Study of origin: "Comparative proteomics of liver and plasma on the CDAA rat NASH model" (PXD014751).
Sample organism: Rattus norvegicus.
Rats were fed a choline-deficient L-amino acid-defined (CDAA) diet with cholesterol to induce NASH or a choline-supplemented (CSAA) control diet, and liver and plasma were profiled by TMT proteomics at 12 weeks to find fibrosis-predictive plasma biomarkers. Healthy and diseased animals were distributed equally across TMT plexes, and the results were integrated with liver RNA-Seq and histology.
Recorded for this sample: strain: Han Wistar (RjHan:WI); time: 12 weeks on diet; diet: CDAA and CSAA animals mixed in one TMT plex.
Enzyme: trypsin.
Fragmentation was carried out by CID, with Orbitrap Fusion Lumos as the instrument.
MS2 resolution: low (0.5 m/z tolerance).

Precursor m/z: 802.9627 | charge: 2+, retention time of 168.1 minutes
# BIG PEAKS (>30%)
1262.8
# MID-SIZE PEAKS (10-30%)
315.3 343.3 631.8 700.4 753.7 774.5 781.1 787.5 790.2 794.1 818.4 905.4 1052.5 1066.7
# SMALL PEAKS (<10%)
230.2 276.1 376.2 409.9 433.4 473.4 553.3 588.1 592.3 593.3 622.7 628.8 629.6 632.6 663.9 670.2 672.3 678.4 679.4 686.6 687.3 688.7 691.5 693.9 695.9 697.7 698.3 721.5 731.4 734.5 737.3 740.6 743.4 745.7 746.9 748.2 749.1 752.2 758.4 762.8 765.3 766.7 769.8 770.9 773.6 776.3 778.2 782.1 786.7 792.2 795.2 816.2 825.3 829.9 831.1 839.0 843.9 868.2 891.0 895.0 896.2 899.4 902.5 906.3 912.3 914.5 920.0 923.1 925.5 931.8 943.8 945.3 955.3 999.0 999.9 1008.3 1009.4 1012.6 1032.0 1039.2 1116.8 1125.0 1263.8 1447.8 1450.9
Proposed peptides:
* [TMT6plex]-IPLFSPQC[Carbamidomethyl]GK[TMT6plex] [0.99]
Modifications: a TMT 6/10/11-plex tag on the N-terminus, carbamidomethylation on C8 and a TMT 6/10/11-plex tag on K10 | Chemical formula: C68[13C]8H123N15[15N]2O18S | Precursor error: -3.3 ppm | Share of listed intensity explained: 38% | Cleavages seen: 8 of 9 | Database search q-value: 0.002 | Specificity: one end was not made by the enzyme | Order taken from the database: P2-L3
Marked peaks: 1262.8 is y9, 343.3 is b1, 818.4 is y5, 787.5 is b5, 631.8 is y9^2+, 794.1 is p-H2O^2+, 905.4 is y6, 315.3 is a1, 1052.5 is y7, 700.4 is b4, 1263.8 is y9 isotope, 593.3 is y3, 376.2 is y1, 906.3 is y6 isotope, 1012.6 is b7, 553.3 is b3, 433.4 is y2, 721.5 is y4